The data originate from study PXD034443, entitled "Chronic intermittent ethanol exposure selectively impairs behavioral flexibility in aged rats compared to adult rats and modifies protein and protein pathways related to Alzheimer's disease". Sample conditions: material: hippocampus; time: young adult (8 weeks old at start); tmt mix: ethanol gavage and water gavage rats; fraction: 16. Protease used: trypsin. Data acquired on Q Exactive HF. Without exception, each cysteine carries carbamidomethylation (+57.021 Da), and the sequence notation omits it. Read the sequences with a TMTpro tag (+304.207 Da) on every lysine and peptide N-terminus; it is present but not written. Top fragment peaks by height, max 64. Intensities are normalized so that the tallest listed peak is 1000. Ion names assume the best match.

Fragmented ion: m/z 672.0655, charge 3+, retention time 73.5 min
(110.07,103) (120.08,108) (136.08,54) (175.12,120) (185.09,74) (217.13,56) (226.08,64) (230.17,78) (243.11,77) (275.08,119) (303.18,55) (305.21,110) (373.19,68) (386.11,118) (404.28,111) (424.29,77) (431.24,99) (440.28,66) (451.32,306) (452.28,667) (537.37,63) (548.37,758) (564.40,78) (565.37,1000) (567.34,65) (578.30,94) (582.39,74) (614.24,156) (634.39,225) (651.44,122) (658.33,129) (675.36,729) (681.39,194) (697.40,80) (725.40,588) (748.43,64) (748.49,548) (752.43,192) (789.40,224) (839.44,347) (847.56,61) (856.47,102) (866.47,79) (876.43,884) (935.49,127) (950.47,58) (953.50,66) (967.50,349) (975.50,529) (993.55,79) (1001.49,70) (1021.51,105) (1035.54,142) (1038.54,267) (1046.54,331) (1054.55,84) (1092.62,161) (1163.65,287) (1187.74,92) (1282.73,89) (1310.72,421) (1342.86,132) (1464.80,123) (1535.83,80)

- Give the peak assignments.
  y4 748.49; y1 451.32; b3 681.39; b4 752.43; b6-H2O 935.49; y3 651.44; b1 404.28; whole tag 305.21; b7 1054.55; b5 866.47; y2 564.40; b6 953.50; b2 567.34; y5 847.56; Imm-Y 136.08

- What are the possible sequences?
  {"VYNANSTIVPSLK": "99%"}

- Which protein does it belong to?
  Aladin (Aaas, D3ZNS8), residues 177 to 189.